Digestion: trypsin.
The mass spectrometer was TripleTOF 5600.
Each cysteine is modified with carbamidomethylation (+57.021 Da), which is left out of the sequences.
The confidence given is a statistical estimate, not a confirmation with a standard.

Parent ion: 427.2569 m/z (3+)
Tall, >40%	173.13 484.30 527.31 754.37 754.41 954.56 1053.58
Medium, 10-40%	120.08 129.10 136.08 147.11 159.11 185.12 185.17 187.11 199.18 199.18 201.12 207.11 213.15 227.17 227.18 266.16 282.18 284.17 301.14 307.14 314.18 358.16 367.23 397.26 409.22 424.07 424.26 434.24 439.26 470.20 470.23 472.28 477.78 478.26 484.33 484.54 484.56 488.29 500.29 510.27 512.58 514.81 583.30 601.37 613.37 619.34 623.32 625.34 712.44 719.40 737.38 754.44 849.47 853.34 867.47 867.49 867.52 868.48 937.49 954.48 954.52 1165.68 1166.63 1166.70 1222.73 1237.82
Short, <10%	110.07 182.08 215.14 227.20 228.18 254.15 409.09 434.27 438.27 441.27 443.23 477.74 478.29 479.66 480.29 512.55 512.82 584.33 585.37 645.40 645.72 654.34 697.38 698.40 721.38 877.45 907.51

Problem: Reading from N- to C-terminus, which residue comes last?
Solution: Lysine, written K.

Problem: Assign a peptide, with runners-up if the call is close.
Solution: LLVSIGNWLHK [99%]

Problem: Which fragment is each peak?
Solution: H immonium at 110.07, y1-H2O at 129.10, y1 at 147.11, y2 at 284.17, y3 at 397.26, y7 2+ at 434.24, y5 at 697.38, y6-NH3 at 737.38, y6 at 754.41, y7 at 867.49, y8-NH3 at 937.49, y8 at 954.52, y9 at 1053.58

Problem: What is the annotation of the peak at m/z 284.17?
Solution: That's y2 at m/z 284.17, in other words the last 2 residues (HK), charge 1+.

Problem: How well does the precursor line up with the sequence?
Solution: Calculated m/z 427.2556 implies an error of +3.1 ppm.